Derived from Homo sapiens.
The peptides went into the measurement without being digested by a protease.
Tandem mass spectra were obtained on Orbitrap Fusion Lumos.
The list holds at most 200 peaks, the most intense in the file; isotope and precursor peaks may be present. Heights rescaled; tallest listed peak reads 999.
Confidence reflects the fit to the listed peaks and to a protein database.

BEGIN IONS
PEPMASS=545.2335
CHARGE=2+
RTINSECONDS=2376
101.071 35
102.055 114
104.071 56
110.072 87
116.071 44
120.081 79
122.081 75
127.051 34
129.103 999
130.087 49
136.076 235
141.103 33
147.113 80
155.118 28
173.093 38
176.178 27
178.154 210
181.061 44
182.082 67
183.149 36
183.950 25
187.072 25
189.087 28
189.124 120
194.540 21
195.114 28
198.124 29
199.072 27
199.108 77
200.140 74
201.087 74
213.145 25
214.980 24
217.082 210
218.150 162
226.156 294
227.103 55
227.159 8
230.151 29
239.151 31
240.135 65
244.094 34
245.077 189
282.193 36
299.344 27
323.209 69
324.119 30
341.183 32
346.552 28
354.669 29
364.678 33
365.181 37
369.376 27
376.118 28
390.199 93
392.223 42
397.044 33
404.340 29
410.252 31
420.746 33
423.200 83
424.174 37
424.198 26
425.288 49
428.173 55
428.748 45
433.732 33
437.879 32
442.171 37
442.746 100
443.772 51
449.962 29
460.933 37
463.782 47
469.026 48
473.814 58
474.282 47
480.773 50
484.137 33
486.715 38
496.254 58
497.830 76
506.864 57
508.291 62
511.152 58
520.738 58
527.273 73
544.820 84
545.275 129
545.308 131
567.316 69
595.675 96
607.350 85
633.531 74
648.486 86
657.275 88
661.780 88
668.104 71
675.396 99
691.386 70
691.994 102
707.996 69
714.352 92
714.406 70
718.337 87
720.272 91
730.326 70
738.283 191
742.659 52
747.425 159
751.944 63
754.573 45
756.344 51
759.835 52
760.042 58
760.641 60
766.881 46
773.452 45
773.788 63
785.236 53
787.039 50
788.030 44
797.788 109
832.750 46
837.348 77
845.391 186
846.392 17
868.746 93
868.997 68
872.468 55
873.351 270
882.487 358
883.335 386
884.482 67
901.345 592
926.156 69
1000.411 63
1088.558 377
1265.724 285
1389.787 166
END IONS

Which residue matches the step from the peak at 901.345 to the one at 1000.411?
Observed 99.066, residue mass 99.068, matched to valine (V).

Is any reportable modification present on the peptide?
Yep: oxidation on M4.

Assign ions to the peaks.
* 189.124 = y2 +VA
* 567.316 = y5 +KSY
* 714.352 = y6 +M[Oxidation]
* 845.391 = y7 +M
* 423.200 = y7^2
* 245.077 = b2 +DE
* 376.118 = b3 +M
* 738.283 = b6 +M[Oxidation]KS
* 901.345 = b7 +Y
* 1000.411 = b8 +V
* 720.272 = b6-H2O
* 837.348 = b7-CH4SO
* 883.335 = b7-H2O
* 442.171 = b7-H2O^2
* 217.082 = a2
* 873.351 = a7
* 102.055 = immonium E
* 136.076 = immonium Y
* 846.392 = y7 iso1

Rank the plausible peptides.
DEMM[Oxidation]KSYVA - 95%

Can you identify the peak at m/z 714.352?
The ion at m/z 714.352 is y6, corresponding to the last 6 residues (MKSYVA), charge 1+.

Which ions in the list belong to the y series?
y2, y5, y6 and y7.

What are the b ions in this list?
b2, b3, b6, b7 and b8.